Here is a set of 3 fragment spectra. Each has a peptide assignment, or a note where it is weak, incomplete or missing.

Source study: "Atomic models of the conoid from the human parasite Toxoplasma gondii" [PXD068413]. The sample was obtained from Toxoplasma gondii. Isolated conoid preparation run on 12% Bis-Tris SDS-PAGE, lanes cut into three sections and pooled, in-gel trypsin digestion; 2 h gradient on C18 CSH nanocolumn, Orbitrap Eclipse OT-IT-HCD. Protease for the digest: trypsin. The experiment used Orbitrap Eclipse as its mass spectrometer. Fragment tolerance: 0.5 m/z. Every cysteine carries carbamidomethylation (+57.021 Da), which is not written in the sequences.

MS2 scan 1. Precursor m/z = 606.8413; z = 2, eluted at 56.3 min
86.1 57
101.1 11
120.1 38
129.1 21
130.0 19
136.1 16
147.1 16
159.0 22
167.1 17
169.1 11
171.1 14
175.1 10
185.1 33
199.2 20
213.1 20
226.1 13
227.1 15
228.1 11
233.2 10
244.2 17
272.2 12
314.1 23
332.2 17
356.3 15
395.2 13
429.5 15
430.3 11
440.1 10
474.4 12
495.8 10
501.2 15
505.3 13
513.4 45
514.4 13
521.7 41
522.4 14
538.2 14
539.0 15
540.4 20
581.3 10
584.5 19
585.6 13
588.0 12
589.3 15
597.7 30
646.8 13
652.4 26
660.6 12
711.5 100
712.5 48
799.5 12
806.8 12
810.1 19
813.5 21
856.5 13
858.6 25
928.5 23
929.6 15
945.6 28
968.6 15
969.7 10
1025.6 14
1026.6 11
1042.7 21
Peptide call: VAPSFPLSAAPR
Probability: 99%
Lower-ranked matches: none
Monoisotopic mass: 1211.6663 Da; Error: +1.5 ppm; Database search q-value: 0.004; Protein's organism: Toxoplasma gondii
Peak identities: y1+ = 175.1, y2+ = 272.2, y7+ = 711.5, y7++ = 356.3, y8+ = 858.6, y9+ = 945.6, y10+ = 1042.7, y10++ = 521.7, b2+ = 171.1, b8+ = 799.5, y9-NH3+ = 928.5, y10-NH3+ = 1025.6, b6-H2O+ = 581.3, a5+ = 474.4, p-H2O++ = 597.7, immonium L/I = 86.1, immonium F = 120.1, y9-NH3+ 13C = 929.6, y10-NH3+ 13C = 1026.6

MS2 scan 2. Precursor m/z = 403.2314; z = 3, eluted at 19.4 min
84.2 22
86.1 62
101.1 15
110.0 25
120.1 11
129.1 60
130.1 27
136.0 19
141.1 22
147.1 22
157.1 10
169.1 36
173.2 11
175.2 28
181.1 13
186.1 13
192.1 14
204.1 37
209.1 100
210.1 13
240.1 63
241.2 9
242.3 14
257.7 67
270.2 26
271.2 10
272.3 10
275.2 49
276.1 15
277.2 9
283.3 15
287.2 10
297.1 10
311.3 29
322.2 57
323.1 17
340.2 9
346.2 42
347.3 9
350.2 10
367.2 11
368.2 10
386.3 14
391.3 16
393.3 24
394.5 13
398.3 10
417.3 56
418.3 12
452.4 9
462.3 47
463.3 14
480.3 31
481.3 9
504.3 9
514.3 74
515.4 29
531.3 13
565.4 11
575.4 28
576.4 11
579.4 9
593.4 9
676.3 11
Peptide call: AHIASLTPAAAGK
Probability: 99%
Lower-ranked matches: none
Monoisotopic mass: 1206.6721 Da; Error: +0.2 ppm; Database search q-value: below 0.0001; Protein's organism: Toxoplasma gondii
Peak identities: y1+ = 147.1, y2+ = 204.1, y3+ = 275.2, y4+ = 346.2, y5+ = 417.3, y6+ = 514.3, y6++ = 257.7, b2+ = 209.1, b3+ = 322.2, b4+ = 393.3, b5+ = 480.3, b6+ = 593.4, b6++ = 297.1, b12++ = 531.3, y1-H2O+ = 129.1, y2-H2O+ = 186.1, b6-H2O+ = 575.4, immonium L/I = 86.1, immonium H = 110.0, y5+ 13C = 418.3, b5+ 13C = 481.3, y6+ 13C = 515.4, b6-H2O+ 13C = 576.4

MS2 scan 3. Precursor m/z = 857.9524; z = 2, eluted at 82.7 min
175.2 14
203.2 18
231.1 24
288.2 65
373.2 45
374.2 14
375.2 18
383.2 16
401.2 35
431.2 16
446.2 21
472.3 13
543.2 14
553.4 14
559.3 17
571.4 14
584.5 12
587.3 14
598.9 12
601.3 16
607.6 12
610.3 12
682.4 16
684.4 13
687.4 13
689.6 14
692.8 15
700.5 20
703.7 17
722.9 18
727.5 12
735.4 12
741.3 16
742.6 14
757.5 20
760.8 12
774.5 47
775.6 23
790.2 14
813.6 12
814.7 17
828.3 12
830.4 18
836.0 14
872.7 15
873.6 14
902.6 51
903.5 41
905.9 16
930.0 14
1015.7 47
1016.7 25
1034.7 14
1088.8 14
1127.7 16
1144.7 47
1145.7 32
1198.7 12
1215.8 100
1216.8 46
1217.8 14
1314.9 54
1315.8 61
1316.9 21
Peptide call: TEGLVAELQSQIAEAR
Probability: 50%
Lower-ranked matches: TEGIVAELQSQIAEAR [50%]
I/L variants: identical fragment masses.
Peak identities (best match): y1+ = 175.2, y3+ = 375.2, y4+ = 446.2, y5+ = 559.3, y6+ = 687.4, y7+ = 774.5, y8+ = 902.6, y9+ = 1015.7, y10+ = 1144.7, y11+ = 1215.8, y12+ = 1314.9, b2+ = 231.1, b3+ = 288.2, b4+ = 401.2, b6+ = 571.4, b7+ = 700.5, b8+ = 813.6, y10-NH3+ = 1127.7, y11-NH3+ = 1198.7, b4-H2O+ = 383.2, b6-H2O+ = 553.4, b7-H2O+ = 682.4, a2+ = 203.2, a4+ = 373.2, a5+ = 472.3, y7+ 13C = 775.6, y9+ 13C = 1016.7, y10+ 13C = 1145.7, y11+ 13C = 1216.8